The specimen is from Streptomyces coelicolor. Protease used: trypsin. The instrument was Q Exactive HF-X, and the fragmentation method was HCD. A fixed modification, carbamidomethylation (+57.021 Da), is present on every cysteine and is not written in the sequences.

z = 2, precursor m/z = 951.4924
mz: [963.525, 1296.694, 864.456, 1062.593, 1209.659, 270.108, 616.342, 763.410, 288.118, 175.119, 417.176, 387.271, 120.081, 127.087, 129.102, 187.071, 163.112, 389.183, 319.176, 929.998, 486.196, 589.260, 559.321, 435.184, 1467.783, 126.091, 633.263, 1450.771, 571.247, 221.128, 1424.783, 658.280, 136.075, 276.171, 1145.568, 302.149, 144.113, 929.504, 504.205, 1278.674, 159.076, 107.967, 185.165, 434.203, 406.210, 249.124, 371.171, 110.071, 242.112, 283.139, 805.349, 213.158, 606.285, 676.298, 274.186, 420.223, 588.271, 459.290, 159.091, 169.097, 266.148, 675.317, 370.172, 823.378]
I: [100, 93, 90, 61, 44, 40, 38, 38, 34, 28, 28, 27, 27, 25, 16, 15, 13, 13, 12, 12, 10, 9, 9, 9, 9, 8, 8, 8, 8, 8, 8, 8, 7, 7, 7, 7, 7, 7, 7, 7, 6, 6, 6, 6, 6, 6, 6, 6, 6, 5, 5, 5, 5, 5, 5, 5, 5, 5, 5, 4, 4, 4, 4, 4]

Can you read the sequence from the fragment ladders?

Charge 2+ and m/z 951.4924 put the neutral mass of the precursor at 1900.970 Da.

y ions read from the C-terminal end; the starting point is water plus a proton (19.018):
y1 175.119: +156.101 = R
y2 274.186: +99.067 = V
y3 387.271: +113.085 = L/I
y5 559.321: +172.050 = a gap consistent with D + G
y6 616.342: +57.021 = G
y7 763.410: +147.068 = F
y8 864.456: +101.046 = T
y9 963.525: +99.069 = V
y10 1062.593: +99.068 = V
y11 1209.659: +147.066 = F
y12 1296.694: +87.035 = S
y13 1467.783: +171.089 = K(+43.01)
Last y ion to MH+: 434.19 = an open gap

Stepping through the b ions from the N-terminus, beginning from a proton (1.007):
b 187.071: +186.064 = a gap consistent with W, or A + D, or E + G
b 288.118: +101.047 = T
b 435.184: +147.066 = F
b 606.285: +171.101 = K(+43.01)

Together the steps give [186.064 Da]TFK(carb)SFVVTFG[172.050 Da]LVR, with each open stretch written as its mass. Mass does not tell L from I, so L stands for either.

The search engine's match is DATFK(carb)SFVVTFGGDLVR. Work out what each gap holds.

DA weighs 186.064, for the gap of 186.064.
GD weighs 172.048, for the gap of 172.050.
Its calculated mass is 1900.968 Da, and the precursor gives 1900.970.

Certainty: 90%
Peak annotations: 120.081 F immonium, 159.076 a2, 175.119 y1, 185.165 internal LV-CO, 187.071 b2, 213.158 internal LV, 221.128 internal TF-CO, 249.124 internal TF, 270.108 b3-H2O, 274.186 y2, 288.118 b3, 319.176 internal FK(carb), 387.271 y3, 406.210 internal FK(carb)S, 417.176 b4-H2O, 420.223 internal TFK(carb), 435.184 b4, 559.321 y5, 588.271 b5-H2O, 589.260 b5-NH3, 606.285 b5, 616.342 y6, 676.298 b6-NH3, 763.410 y7, 864.456 y8, 963.525 y9, 1062.593 y10, 1209.659 y11, 1278.674 y12-H2O, 1296.694 y12, 1450.771 y13-NH3, 1467.783 y13